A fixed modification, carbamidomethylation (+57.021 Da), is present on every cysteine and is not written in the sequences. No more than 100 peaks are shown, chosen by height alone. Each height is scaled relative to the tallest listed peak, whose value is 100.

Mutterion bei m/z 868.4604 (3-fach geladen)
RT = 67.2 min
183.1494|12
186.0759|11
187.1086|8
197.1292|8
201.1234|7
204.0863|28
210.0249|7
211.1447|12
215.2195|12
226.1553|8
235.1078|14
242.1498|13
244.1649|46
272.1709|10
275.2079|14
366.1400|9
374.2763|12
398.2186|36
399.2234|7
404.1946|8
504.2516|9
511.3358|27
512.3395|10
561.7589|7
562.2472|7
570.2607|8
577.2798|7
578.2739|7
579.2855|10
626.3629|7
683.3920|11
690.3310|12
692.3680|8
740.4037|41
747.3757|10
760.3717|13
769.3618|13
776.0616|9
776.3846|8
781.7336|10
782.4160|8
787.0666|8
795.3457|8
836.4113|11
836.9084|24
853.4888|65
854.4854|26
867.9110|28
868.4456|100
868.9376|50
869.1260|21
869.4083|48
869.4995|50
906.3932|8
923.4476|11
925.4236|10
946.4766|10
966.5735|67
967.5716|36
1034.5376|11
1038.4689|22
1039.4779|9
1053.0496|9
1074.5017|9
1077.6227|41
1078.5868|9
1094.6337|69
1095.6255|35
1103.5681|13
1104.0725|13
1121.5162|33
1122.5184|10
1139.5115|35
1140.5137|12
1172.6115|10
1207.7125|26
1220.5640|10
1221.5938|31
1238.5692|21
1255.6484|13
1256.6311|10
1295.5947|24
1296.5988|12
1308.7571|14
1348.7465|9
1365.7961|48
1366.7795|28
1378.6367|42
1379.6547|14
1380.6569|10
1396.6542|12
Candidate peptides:
#1 LFHTNFYDTVGTIQLINDHVKK	near certain, 99%
Mods: none | Molecular formula: C120H183N31O34 | Theoretical neutral mass: 2602.3544 Da | Mass error: +1.9 ppm | Share of listed intensity explained: 48% | Bonds covered: 17 of 21 | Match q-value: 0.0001 | Protein's organism: Homo sapiens | Observed mass: 2602.359 Da | Order taken from the database: L1-H3, N5-F6
Peak assignments: 201.1234 = internal-TV, 242.1498 = internal-IQ, 275.2079 = y2, 374.2763 = y3, 398.2186 = b3, 399.2234 = b3+i, 511.3358 = y4, 512.3395 = y4+i, 570.2607 = b9(2+), 626.3629 = y5, 683.3920 = y12(2+), 740.4037 = y6, 760.3717 = b6, 853.4888 = y7, 854.4854 = y7+i, 923.4476 = b7, 966.5735 = y8, 967.5716 = y8+i, 1038.4689 = b8, 1039.4779 = b8+i, 1053.0496 = y18(2+), 1094.6337 = y9, 1103.5681 = y19(2+), 1104.0725 = y19(2+)+i, 1121.5162 = b9-H2O, 1122.5184 = b9-H2O+i, 1139.5115 = b9, 1140.5137 = b9+i, 1207.7125 = y10, 1220.5640 = b10-H2O, 1238.5692 = b10, 1295.5947 = b11, 1296.5988 = b11+i, 1308.7571 = y11, 1348.7465 = y12-NH3, 1365.7961 = y12, 1378.6367 = b12-H2O, 1396.6542 = b12

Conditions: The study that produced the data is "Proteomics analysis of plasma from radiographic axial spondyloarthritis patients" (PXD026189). Sample organism: Homo sapiens. Recorded for this sample: material: depleted plasma; time: baseline; treatment: none (pre-treatment); clinical group: axial spondyloarthritis, responder. Digest: trypsin. The peptides were measured on Q Exactive HF.